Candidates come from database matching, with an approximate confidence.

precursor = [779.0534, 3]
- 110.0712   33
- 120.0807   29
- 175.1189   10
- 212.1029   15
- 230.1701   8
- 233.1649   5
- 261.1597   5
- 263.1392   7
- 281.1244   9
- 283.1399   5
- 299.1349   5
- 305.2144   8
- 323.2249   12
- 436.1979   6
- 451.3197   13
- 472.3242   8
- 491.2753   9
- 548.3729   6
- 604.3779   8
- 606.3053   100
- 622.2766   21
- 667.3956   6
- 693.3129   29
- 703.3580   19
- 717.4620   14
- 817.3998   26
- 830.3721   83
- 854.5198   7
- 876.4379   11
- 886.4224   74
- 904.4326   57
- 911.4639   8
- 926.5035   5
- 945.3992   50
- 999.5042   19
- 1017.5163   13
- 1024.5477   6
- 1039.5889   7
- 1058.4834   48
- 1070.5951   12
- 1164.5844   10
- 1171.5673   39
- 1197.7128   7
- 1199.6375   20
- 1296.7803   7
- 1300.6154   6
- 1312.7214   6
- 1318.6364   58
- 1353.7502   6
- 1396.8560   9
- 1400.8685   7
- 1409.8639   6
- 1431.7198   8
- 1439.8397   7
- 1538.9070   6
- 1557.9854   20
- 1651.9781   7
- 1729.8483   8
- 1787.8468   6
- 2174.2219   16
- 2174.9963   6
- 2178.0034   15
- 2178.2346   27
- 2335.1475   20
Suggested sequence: [TMTpro]-ADDPNSIFLIDHAWTC[Carbamidomethyl]R
Estimated probability: 99%
Mods: a TMTpro tag on the N-terminus and carbamidomethylation on C16 | Molecular formula: C97[13C]7H156N26[15N]2O31S
What each peak is:
mz,ion
110.07,immonium H
120.08,immonium F
175.12,y1
212.10,internal-PN
233.16,internal-IF-CO
261.16,internal-IF
281.12,internal-PNS-H2O
299.13,internal-PNS
305.21,whole tag
436.20,y3
491.28,b2
606.31,b3
622.28,y4
693.31,y5
703.36,b4
817.40,b5
830.37,y6
876.44,a6
886.42,b6-H2O
904.43,b6
945.40,y7
999.50,b7-H2O
1017.52,b7
1058.48,y8
1164.58,b8
1171.57,y9
1300.62,y10-H2O
1318.64,y10
1431.72,y11
1729.85,y14
2335.15,p

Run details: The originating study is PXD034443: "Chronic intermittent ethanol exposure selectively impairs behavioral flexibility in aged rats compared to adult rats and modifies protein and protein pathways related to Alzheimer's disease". Origin (species): Rattus norvegicus. Experimental condition: material: hippocampus; time: aged (70 weeks old at start); tmt mix: ethanol gavage and water gavage rats; fraction: 24. The protease here was trypsin. Instrument of acquisition: Q Exactive HF.